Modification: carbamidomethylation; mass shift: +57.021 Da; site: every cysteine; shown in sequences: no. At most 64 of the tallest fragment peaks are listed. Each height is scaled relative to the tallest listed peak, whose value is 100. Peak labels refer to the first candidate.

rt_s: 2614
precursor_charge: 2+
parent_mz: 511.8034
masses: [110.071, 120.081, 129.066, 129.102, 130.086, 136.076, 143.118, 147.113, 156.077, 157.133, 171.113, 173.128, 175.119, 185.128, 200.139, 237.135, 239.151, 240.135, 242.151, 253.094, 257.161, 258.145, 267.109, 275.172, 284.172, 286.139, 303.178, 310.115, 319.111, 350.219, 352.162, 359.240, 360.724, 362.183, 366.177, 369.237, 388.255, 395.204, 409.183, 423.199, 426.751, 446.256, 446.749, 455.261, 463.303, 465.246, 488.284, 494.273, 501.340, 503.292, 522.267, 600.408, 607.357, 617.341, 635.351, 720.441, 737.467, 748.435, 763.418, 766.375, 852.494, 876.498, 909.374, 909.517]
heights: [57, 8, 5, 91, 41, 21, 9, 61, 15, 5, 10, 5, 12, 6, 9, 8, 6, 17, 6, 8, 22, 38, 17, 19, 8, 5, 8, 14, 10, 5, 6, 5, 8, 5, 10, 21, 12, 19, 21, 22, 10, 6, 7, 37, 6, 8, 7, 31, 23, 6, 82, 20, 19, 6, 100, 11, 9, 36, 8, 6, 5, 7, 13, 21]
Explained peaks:
H immonium 110.071
y1-H2O 129.102
y1-NH3 130.086
a2 143.118
y1 147.113
b2 171.113
internal-HV 237.135
internal-IQ 242.151
internal-DH 253.094
y2-H2O 257.161
a3 258.145
y2 275.172
b3 286.139
internal-GDH 310.115
internal-HVL 350.219
internal-DHV 352.162
y6-NH3++ 360.724
y6++ 369.237
y3 388.255
a4 395.204
internal-GDHV 409.183
b4 423.199
y7++ 426.751
y8-H2O++ 446.256
y8-NH3++ 446.749
y8++ 455.261
internal-HVLI 463.303
internal-DHVL 465.246
a5 494.273
y4 501.340
precursor-NH3++ 503.292
b5 522.267
y5 600.408
a6 607.357
b6-H2O 617.341
b6 635.351
y6-NH3 720.441
y6 737.467
b7 748.435
y7 852.494
b8 876.498
y8 909.517
Peptide: IGDHVLIQK
Confidence in the match: 0.99
Close rivals: none in contention
Chemical formula: C46H79N13O13; Share of listed intensity explained: 82%; Backbone bonds with an ion: 8 of 8; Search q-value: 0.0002; Neutral mass: 1021.592 Da; Order not shown by the fragments: none

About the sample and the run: The protease used was trypsin. MS instrument: Orbitrap Exploris 480 | fragmentation: HCD.